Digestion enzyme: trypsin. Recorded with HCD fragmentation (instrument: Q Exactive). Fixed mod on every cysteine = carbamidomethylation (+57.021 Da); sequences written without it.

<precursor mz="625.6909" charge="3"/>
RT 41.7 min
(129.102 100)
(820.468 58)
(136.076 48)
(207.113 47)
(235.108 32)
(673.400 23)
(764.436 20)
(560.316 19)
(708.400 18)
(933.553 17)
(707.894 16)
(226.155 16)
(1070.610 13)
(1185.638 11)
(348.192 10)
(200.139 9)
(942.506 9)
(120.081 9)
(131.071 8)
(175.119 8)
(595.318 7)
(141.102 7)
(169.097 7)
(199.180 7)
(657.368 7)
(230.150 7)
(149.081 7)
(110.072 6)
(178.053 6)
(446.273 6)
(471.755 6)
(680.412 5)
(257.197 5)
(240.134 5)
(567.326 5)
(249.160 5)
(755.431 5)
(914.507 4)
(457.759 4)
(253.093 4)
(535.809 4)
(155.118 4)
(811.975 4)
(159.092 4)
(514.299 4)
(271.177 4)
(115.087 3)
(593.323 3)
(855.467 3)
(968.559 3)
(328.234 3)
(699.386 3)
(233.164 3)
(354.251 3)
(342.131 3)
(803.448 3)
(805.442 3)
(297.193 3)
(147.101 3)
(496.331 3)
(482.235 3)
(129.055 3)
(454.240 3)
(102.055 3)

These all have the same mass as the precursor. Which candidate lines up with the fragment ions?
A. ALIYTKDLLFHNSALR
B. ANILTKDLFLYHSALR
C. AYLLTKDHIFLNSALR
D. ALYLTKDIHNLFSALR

Answer: C, AYLLTKDHIFLNSALR.

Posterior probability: 90%
Peak assignments: Imm-H (110.072) | Imm-F (120.081) | Imm-Y (136.076) | y1 (175.119) | a2 (207.113) | int TK (230.150) | b2 (235.108) | int DH (253.093) | y2-17 (271.177) | b3 (348.192) | y4 (446.273) | b8^2 (471.755) | int TKDH (482.235) | y9^2 (535.809) | y5 (560.316) | y10^2 (593.323) | y11^2 (657.368) | y6 (673.400) | y12-17^2 (699.386) | y12^2 (707.894) | y12^2 M+1 (708.400) | y13-18^2 (755.431) | y13^2 (764.436) | y7-17 (803.448) | b7 (805.442) | y14-18^2 (811.975) | y7 (820.468) | a8 (914.507) | y8 (933.553) | b8 (942.506) | y9 (1070.610) | y10 (1185.638)